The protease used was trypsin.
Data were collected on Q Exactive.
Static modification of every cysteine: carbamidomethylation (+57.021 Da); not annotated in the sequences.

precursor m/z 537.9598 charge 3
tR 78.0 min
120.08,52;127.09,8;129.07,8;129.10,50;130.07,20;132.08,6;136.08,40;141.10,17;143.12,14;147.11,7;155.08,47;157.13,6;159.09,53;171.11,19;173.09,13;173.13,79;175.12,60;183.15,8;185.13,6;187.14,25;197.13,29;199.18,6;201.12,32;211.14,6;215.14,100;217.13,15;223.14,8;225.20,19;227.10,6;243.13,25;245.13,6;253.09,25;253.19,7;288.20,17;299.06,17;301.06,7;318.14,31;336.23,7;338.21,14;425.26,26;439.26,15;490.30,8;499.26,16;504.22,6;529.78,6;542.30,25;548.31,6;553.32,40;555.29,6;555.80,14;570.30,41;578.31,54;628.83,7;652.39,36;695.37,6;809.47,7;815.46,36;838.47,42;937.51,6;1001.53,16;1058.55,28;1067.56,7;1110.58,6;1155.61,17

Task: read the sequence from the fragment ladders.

The precursor, m/z 537.9598 with charge state 3+, has neutral mass 1610.858 Da.

y-ion series, C-terminus onward, starting at 19.018 (water plus a proton):
y1 175.12: +156.10 = R
y2 288.20: +113.08 = L/I
y3 425.26: +137.06 = H
y4 553.32: +128.06 = Q
y5 652.39: +99.07 = V
y6 838.47: +186.08 = W
y7 1001.53: +163.06 = Y
y8 1058.55: +57.02 = G
y9 1155.61: +97.06 = P
Difference between MH+ and the last y ion: 456.25 = residues not identified by this step

What the steps support is <gap 456.25>PGYWVQHLR; they leave the rest open. Each L may be isoleucine.

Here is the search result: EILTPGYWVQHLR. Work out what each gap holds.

456.25 = EILT (calculated 456.258)
Calculated mass 1610.857 Da; observed 1610.858 Da.

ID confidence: high, 99%
Peak identities:
127.09 internal PG-CO
136.08 imm. Y
155.08 internal PG
159.09 imm. W
175.12 y1
215.14 a2
243.13 b2
288.20 y2
318.14 internal PGY
338.21 b3-H2O
425.26 y3
439.26 b4-H2O
504.22 internal PGYW
529.78 y8++
553.32 y4
578.31 y9++
628.83 y10++
652.39 y5
838.47 y6
1001.53 y7
1058.55 y8
1155.61 y9
Probable co-eluting peptide: DRLNAVDALLHDPEVTTLR [z=4] - y4 490.30, b4 499.26, b5 570.30, y7 815.46